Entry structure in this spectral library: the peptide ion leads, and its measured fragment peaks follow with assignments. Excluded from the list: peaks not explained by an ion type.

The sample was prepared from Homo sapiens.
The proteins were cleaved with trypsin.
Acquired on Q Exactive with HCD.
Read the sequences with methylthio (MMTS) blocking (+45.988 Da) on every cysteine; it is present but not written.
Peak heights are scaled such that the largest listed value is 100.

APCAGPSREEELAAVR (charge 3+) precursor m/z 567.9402
141.102 : 28% = a2
143.082 : 5% = internal AA
169.097 : 20% = b2
175.119 : 12% = y1
219.062 : 15% = internal PC-CO
247.057 : 12% = internal PC
318.094 : 12% = b3
416.261 : 6% = y4
529.347 : 4% = y5
544.260 : 30% = y15+++
628.833 : 21% = y11++
657.344 : 52% = y12++
692.862 : 67% = y13++
767.360 : 100% = y14++
815.883 : 9% = y15++
Probability: 99%